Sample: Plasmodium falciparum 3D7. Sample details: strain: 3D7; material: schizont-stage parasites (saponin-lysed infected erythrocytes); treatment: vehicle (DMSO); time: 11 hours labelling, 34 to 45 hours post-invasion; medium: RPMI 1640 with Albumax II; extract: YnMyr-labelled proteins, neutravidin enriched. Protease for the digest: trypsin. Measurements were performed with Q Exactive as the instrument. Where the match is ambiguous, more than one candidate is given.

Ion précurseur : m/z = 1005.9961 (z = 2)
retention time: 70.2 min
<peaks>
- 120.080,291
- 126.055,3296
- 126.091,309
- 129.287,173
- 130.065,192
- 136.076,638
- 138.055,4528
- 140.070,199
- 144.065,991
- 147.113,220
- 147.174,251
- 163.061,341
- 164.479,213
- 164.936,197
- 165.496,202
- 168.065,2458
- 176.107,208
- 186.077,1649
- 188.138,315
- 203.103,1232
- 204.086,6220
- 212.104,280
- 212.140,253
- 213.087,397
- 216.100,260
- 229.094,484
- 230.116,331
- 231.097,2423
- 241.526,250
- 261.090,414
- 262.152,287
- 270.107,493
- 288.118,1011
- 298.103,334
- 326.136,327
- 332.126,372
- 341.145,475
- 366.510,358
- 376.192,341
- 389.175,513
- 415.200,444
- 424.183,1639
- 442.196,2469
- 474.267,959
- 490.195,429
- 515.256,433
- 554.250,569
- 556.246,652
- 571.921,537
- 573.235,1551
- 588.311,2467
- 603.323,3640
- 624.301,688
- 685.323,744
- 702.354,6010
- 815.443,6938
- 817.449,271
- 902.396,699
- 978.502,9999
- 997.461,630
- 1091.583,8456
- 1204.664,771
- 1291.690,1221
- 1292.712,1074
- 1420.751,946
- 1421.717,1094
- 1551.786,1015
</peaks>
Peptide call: TEGTAMESLLYLNNNNVK
ID confidence: confident
Elemental formula: C85H139N23O31S | Monoisotopic mass: 2009.9728 Da | Error: +2.4 ppm | Matched intensity: 58% | Backbone bonds with an ion: 13 of 17 | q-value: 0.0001 | Protein match: Merozoite surface protein P92 (PF92, Q8ID66) | Protein positions: 659-676 | Organism: Plasmodium falciparum | Order taken from the database: T1-E2, T4-A5, N15-V17
Fragment assignments: y1 147.11, y4 474.27, y5 588.31, y6 702.35, y7 815.44, y8 978.50, y9 1091.58, y10 1204.66, y11 1291.69, y12 1420.75, y13 1551.79, b2 231.10, b3 288.12, y6-NH3 685.32, b2-H2O 213.09, b3-H2O 270.11, b5-H2O 442.20, b6-H2O 573.24, b9-H2O 902.40, a2 203.10, int NN 229.09, int ME 261.09, int AME 332.13, Y immonium 136.08